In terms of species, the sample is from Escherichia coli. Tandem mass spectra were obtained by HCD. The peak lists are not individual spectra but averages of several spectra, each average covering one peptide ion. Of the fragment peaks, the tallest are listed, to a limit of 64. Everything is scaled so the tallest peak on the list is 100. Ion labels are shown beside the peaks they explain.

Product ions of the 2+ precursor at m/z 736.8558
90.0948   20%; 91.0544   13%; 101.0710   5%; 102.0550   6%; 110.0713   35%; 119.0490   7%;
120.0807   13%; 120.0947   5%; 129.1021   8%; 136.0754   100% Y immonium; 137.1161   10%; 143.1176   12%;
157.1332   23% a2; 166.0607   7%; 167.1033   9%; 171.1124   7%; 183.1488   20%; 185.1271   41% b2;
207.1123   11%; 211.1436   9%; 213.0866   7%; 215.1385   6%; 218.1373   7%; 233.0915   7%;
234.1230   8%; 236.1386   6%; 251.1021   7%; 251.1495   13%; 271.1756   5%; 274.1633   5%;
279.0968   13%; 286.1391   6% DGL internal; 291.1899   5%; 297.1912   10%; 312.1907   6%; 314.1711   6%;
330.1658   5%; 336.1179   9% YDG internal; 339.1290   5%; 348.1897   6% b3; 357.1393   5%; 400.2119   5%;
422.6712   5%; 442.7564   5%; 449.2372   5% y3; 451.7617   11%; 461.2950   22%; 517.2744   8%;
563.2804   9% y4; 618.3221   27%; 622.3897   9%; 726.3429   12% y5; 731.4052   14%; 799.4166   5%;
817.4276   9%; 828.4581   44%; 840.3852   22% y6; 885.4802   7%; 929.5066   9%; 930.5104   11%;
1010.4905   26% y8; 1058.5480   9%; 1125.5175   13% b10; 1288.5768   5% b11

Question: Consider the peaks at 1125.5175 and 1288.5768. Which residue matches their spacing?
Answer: Observed difference: 163.0593. Matching residue: tyrosine (Y). Residue mass: 163.0633.

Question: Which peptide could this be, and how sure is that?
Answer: LAYDGLNYNTYR(+10.01) (confidence 0.99)

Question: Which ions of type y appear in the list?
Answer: y3, y4, y5, y6 and y8.

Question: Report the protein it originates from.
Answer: Chaperone SurA (surA, P0ABZ6), residues 118 to 129.

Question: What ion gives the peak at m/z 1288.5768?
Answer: Ion: b11. m/z: 1288.5768. Corresponds to the first 11 residues (LAYDGLNYNTY), charge 1+.